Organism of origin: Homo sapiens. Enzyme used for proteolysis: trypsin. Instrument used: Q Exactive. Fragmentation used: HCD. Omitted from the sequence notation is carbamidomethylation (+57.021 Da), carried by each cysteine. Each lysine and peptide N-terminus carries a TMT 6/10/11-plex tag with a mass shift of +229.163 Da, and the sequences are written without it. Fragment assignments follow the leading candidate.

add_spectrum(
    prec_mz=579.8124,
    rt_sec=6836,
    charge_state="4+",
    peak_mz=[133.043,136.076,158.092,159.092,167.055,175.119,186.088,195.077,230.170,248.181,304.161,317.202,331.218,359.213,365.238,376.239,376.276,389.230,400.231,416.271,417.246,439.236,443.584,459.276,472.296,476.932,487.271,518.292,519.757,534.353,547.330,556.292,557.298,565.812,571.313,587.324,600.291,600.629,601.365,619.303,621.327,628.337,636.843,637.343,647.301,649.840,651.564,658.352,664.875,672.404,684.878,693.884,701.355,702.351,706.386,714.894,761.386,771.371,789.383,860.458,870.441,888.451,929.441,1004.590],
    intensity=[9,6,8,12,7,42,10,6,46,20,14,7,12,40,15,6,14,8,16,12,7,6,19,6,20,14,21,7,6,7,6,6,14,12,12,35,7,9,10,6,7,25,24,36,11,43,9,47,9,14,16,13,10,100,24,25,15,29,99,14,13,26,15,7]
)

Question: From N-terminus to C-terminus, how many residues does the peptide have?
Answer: Residue count: 18.

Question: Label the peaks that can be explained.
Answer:
| m/z | ion |
|---|---|
| 175.119 | y1 +R |
| 400.231 | y3 +PQ |
| 565.812 | y9++ |
| 658.352 | y11++ +GQ |
| 439.236 | y11+++ |
| 714.894 | y12++ +L |
| 476.932 | y12+++ |
| 359.213 | b1 +E |
| 472.296 | b2 +I |
| 587.324 | b3 +D |
| 702.351 | b4 +D |
| 789.383 | b5 +S |
| 888.451 | b6 +V |
| 158.092 | y1-NH3 |
| 557.298 | y9-NH3++ |
| 621.327 | y10-NH3++ |
| 649.840 | y11-NH3++ |
| 706.386 | y12-NH3++ |
| 771.371 | b5-H2O |
| 870.441 | b6-H2O |
| 331.218 | a1 |
| 761.386 | a5 |
| 860.458 | a6 |
| 186.088 | internal GQ |
| 136.076 | immonium Y |
| 230.170 | whole tag |

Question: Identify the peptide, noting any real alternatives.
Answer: EIDDSVLGQTGPYRRPQR
Confidence in the match: 0.99
Close rivals: none